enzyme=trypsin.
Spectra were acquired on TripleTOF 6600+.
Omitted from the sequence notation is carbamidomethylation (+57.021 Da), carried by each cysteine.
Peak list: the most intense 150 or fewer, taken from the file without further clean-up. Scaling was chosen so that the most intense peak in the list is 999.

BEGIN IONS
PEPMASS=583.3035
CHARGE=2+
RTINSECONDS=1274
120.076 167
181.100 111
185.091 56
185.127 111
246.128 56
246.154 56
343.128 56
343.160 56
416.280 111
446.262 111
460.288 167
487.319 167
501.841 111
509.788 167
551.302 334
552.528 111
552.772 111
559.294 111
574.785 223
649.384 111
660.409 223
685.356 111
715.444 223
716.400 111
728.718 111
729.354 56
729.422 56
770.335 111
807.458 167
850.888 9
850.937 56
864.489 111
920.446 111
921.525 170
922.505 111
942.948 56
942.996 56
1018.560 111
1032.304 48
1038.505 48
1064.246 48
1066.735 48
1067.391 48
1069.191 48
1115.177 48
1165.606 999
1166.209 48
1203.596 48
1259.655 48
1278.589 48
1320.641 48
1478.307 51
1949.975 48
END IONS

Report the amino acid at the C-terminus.
R, that is, arginine.

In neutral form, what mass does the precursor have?
M = (m/z − 1.00728) × 2 = 1164.592 Da.

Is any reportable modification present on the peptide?
The answer is yes: oxidation on M1.

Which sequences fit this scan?
M[Oxidation]PGGFSITIAR [secure, 99%]

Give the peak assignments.
246.154  y2
460.288  y4
509.788  y10 2+
551.302  precursor-CH4SO 2+
574.785  precursor-NH3 2+
660.409  y6
807.458  y7
864.489  y8
920.446  b9
921.525  y9
1018.560  y10